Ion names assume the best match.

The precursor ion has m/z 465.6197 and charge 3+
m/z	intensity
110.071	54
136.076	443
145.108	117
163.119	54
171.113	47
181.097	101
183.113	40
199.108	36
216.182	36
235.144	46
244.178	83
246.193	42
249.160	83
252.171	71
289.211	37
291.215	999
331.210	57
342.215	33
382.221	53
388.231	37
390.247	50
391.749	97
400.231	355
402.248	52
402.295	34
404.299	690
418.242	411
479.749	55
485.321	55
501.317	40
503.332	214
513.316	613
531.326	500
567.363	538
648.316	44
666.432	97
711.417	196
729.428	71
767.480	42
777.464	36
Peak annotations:
immonium Y: 136.076
tag ion: 145.108
int PT-CO: 171.113
int PT-H2O: 181.097
int PT: 199.108
a1+: 216.182
b1+: 244.178
y1+: 291.215
b2+: 331.210
a3+: 390.247
b3-H2O+: 400.231
y2+: 404.299
b3+: 418.242
a4+: 503.332
b4-H2O+: 513.316
b4+: 531.326
y3+: 567.363
y4+: 666.432
b6-H2O+: 711.417
b6+: 729.428
y5+: 767.480
Leading candidate: [iTRAQ4plex]-VSSLPTVYLK[iTRAQ4plex], 0.99
Formula: C60[13C]6H111N13[15N]2O17; Calculated monoisotopic mass: 1393.8424 Da; Error: -3.7 ppm; Intensity explained: 86%; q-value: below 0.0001; Order not shown by the fragments: none

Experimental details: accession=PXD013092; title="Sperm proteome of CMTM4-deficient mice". This one is from Mus musculus. Conditions of this sample: material: sperm; itraq mix: Cmtm4 knockout and wild type. Enzyme used for proteolysis: trypsin. These spectra were measured on Q Exactive.